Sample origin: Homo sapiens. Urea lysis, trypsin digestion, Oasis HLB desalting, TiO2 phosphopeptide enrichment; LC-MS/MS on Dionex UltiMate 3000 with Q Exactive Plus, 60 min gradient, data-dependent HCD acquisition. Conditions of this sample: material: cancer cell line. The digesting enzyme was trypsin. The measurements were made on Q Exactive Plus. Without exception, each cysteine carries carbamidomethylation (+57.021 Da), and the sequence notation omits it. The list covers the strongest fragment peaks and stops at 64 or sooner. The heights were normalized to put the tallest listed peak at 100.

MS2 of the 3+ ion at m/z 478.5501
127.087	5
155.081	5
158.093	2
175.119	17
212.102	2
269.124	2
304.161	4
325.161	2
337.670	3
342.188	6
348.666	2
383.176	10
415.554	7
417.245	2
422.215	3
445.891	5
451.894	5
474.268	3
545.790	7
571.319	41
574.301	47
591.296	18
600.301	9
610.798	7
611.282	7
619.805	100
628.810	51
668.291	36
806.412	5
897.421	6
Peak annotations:
a2	127.087
b2	155.081
y1-NH3	158.093
y1	175.119
b3	212.102
y2	304.161
int. GGAR	342.188
b7²⁺	348.666
b8-H3PO4²⁺	383.176
y3	417.245
b5-NH3	422.215
precursor-H3PO4³⁺	445.891
y4	474.268
y5	571.319
y11-H3PO4²⁺	591.296
y12-H3PO4²⁺	619.805
y8-H3PO4	897.421
Top hit: PGGARPCS(ph)PGLER
How sure: near certain, 99%
Molecular formula: C55H93N20O21PS
Intensity explained: 55%
Backbone bonds with an ion: 8 of 12
Protein: Inositol-trisphosphate 3-kinase A (ITPKA, P23677)
Residues: 13-25
Protein's organism: Homo sapiens